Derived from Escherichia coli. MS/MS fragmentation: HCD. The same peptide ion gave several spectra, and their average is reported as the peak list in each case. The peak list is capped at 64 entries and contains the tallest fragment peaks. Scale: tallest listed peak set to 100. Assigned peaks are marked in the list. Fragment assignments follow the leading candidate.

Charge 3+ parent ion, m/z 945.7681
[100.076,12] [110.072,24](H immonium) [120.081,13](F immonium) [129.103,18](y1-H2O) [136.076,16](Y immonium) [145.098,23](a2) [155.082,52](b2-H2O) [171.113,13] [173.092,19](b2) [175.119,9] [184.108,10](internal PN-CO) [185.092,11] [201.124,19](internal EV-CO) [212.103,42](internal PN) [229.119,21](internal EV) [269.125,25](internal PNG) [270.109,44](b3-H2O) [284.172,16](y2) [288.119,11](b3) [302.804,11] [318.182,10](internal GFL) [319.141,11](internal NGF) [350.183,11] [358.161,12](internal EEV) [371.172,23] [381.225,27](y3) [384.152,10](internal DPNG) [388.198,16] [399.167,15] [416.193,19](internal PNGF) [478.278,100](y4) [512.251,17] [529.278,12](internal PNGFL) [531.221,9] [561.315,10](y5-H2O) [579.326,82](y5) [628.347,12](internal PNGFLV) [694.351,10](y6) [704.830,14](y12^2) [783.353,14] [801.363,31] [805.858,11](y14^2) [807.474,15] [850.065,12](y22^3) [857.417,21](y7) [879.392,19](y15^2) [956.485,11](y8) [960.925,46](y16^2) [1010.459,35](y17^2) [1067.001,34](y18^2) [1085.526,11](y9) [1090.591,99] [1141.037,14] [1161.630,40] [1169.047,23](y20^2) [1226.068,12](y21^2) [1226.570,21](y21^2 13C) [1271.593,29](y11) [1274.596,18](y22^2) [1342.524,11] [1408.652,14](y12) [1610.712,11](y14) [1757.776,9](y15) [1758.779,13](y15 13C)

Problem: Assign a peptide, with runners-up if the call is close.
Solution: ATDPNGFLVYFSDHGEEVYDTPPHK (99%)